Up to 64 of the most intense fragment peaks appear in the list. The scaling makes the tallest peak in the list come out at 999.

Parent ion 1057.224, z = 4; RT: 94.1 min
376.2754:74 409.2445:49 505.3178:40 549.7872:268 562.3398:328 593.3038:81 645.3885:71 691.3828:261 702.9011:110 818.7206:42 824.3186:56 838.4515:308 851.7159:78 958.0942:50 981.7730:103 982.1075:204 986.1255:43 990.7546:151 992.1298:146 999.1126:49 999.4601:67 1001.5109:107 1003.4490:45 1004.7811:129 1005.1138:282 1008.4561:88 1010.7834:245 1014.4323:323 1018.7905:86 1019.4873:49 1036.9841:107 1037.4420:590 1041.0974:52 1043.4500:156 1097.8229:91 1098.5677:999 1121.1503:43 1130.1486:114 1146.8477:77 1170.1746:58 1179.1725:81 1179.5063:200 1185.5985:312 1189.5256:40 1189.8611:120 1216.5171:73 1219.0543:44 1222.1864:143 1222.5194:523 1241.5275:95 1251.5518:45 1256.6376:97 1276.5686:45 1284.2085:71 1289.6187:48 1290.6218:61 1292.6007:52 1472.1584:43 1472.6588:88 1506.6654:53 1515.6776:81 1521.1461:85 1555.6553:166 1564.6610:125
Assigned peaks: y1 = 376.2754, y2 = 505.3178, y3 = 562.3398, y4 = 691.3828, y5 = 838.4515, y6 = 1001.5109, y7 = 1098.5677, y7 2+ = 549.7872, y8 = 1185.5985, y8 2+ = 593.3038, y9 = 1256.6376, b3 2+ = 409.2445, b5 2+ = 645.3885, b6 2+ = 702.9011, b11 2+ = 1036.9841, b14 2+ = 1219.0543, b15 2+ = 1276.5686, b18 3+ = 990.7546, b19 2+ = 1521.1461, b19 3+ = 1014.4323, b20 2+ = 1564.6610, b20 3+ = 1043.4500, b22 3+ = 1130.1486, b23 3+ = 1179.1725, b24 3+ = 1222.1864, b26 3+ = 1284.2085, b19-H3PO4 2+ = 1472.1584, b20-H3PO4 2+ = 1515.6776, b20-H2O 2+ = 1555.6553, b23 3+ 13C = 1179.5063, b24 3+ 13C = 1222.5194, b19-H3PO4 2+ 13C = 1472.6588
Peptide matches:
1. [+229.1629]-DK[+229.1629]DK[+229.1629]DDEQS[+79.9663]EDSNYDEC[+57.0215]EASPYFEGEK[+229.1629] (75%)
2. [+229.1629]-DK[+229.1629]DK[+229.1629]DDEQSEDS[+79.9663]NYDEC[+57.0215]EASPYFEGEK[+229.1629] (20%)
Taxon: Plasmodium falciparum

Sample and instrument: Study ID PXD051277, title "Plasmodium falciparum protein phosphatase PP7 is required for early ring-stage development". The sample was taken from Plasmodium falciparum 3D7. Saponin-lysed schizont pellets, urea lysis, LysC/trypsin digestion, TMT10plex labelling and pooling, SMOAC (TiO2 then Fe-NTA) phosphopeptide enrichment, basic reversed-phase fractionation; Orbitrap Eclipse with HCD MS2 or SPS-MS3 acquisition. Recorded for this sample: strain: 3D7 DiCre PP7-HA:loxP; material: schizonts (saponin-lysed parasite pellet); medium: RPMI 1640 with Albumax II in human erythrocytes; extract: SMOAC phosphopeptide enrichment, basic reversed-phase fractionation; tmt channels: vehicle (DMSO) vs rapamycin-induced PP7 disruption, 5 each; fraction: fraction 4. Enzyme: trypsin. Instrument and fragmentation method: Orbitrap Eclipse, CID.